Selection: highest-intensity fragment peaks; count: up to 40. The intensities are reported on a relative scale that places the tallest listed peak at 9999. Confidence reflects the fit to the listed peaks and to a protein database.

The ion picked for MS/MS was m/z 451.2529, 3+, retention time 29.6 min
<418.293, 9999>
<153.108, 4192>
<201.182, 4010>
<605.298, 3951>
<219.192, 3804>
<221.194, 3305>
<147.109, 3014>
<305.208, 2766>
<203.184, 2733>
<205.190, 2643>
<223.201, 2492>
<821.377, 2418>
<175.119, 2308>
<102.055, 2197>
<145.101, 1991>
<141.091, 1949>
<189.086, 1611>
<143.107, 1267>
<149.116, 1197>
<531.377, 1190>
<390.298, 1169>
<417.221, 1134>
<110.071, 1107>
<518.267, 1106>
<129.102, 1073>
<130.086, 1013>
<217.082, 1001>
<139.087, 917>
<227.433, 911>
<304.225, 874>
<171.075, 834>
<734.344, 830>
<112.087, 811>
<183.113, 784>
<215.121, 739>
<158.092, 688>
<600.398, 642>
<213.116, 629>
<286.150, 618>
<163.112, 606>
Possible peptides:
1) (itraq8)-LISESTNQR 99%
Elemental formula: C49[13C]7H98N17[15N]O20
Monoisotopic mass: 1350.7410 Da
Mass error: -3.0 ppm
Backbone bonds with an ion: 7 of 8
From protein: Transmembrane p24 trafficking protein 4 (TMED4, A0A452FBP1)
Location: 175-183
Protein's organism: Capra hircus
Precursor neutral mass: 1350.737 Da
Annotation:
102.06 → imm E
112.09 → imm R-NH3
158.09 → y1-NH3
175.12 → y1
286.15 → y2-NH3
390.30 → a1
417.22 → y3
418.29 → b1
518.27 → y4
531.38 → b2
600.40 → b3-H2O
605.30 → y5
734.34 → y6
821.38 → y7

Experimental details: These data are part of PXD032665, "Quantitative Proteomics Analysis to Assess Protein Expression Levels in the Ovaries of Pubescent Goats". The material is from Capra hircus. Experimental condition: strain: Anhui white goat; material: ovary; itraq mix: prepubertal and pubertal ovaries. For digestion, trypsin was used. Spectra from Q Exactive HF.